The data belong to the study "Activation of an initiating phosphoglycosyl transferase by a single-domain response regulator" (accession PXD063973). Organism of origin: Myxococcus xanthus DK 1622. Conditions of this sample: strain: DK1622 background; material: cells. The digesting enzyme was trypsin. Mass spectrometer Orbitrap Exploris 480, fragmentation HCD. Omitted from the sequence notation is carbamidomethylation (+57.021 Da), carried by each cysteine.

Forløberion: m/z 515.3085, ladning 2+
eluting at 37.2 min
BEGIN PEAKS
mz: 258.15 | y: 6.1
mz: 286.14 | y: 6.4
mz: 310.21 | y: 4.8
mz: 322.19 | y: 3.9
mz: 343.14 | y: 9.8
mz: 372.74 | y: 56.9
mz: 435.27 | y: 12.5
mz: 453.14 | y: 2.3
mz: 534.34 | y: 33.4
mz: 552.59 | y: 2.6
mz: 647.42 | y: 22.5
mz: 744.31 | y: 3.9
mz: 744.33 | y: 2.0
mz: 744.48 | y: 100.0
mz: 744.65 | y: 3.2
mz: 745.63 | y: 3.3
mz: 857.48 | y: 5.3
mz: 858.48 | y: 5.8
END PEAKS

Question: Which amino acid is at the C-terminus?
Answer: Arginine (R)

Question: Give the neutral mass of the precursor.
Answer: Result 1028.602 Da; calc: (m/z − 1.00728) × 2.

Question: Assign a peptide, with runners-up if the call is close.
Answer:
- DGLPLVLFR, probability 99%

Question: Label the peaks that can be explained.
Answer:
  322.19 y2
  435.27 y3
  534.34 y4
  647.42 y5
  744.48 y6
  372.74 y6 2+
  286.14 b3
  258.15 a3
  310.21 internal-PLV